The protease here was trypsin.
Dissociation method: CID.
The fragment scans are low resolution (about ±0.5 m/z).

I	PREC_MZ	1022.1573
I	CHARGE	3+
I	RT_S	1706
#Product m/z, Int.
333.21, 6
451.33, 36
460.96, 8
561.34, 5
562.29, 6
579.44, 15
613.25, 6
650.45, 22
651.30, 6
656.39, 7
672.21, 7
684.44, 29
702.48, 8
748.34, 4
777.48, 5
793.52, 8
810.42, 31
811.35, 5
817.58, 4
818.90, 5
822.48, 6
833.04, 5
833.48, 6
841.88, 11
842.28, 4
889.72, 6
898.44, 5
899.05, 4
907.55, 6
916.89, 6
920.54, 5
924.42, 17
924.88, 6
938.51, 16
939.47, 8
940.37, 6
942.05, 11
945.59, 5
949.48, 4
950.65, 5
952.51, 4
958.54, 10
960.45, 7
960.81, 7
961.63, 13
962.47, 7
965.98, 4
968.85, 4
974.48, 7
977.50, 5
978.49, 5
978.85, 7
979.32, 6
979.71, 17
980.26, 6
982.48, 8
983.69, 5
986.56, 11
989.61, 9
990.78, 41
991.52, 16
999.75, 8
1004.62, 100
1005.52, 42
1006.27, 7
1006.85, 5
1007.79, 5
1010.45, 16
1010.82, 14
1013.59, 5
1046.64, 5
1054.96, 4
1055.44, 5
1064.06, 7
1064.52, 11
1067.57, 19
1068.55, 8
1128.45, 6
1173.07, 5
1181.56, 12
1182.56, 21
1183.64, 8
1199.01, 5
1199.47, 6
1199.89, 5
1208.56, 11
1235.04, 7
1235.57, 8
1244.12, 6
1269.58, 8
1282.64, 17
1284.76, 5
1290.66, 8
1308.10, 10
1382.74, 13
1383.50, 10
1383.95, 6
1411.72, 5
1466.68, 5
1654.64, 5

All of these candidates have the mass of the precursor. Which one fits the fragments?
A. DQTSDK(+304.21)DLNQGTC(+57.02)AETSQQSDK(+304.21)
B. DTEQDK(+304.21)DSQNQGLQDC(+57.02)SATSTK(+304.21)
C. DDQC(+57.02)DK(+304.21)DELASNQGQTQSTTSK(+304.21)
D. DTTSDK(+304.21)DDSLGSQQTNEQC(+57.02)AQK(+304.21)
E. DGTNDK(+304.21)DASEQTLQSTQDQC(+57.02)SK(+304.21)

Answer D: DTTSDK(+304.21)DDSLGSQQTNEQC(+57.02)AQK(+304.21). Count of matched b and y ions: 2 for A, 4 for B, 6 for C, 19 for D and 5 for E.

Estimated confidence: almost certain, 99%
Annotation: y1 +K(+304.21) (451.33); y2 +Q (579.44); y3 +A (650.45); y4 +C(+57.02) (810.42); y5 +Q (938.51); y7 +NE (1181.56); y8 +T (1282.64); y12++ (841.88); y13++ +L (898.44); y14++ +S (942.05); b6 (952.51); b8 +DD (1182.56); b9 +S (1269.58); b10 +L (1382.74); b17++ (1064.06); y2-H2O (561.34); y4-NH3 (793.52); y5-H2O (920.54); a6 (924.42); b16-H2O++ or y15-H2O++ (990.78); y15++ or b16++ (999.75); y6 or b7 (1067.57); y3 13C (651.30); y4 13C (811.35); y5 13C (939.47); b8 13C (1183.64)